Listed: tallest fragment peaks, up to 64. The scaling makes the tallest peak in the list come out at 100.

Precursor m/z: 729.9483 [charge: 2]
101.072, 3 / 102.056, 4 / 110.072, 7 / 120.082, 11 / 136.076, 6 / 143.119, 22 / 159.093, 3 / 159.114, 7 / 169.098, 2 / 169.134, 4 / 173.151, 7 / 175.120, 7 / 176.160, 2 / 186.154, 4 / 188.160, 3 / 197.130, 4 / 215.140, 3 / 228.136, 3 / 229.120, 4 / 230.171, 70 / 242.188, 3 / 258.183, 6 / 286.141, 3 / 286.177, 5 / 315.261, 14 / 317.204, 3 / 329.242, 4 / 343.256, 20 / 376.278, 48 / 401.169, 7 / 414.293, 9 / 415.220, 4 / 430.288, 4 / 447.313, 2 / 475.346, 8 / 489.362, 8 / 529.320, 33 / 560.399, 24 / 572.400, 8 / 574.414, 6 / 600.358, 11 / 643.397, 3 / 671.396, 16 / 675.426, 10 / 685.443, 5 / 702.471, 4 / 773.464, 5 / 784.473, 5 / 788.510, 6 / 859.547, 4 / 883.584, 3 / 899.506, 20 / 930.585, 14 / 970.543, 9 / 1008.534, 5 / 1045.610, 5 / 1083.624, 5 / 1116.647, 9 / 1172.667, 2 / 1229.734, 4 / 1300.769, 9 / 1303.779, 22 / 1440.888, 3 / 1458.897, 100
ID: [TMT6plex]-LADAAIDAIK[TMT6plex] (prob. 99%)
Modified residues: a TMT 6/10/11-plex tag on the N-terminus and a TMT 6/10/11-plex tag on K10
Formula: C60[13C]8H117N13[15N]2O19
Calculated monoisotopic mass: 1457.8859 Da
Bond coverage: 9 of 9
From protein: Dihydroxy-acid dehydratase (ilvD, Q0K7F8)
Protein positions: 57-66
Observed mass: 1457.882 Da
Order taken from the database: none
Peak identities:
  229.120 ID internal
  230.171 whole tag
  315.261 a1+
  343.256 b1+
  376.278 y1+
  414.293 b2+
  489.362 y2+
  529.320 b3+
  560.399 y3+
  600.358 b4+
  643.397 a5+
  671.396 b5+
  675.426 y4+
  784.473 b6+
  788.510 y5+
  859.547 y6+
  899.506 b7+
  930.585 y7+
  970.543 b8+
  1045.610 y8+
  1083.624 b9+
  1116.647 y9+
  1458.897 precursor+

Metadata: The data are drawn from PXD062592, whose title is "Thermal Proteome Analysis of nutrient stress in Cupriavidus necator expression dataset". organism=Cupriavidus necator H16. The protein sample was treated with trypsin for digestion. Analysis was carried out on Q Exactive. Fragment peaks have been charge-reduced to 1+ wherever their charge could be determined.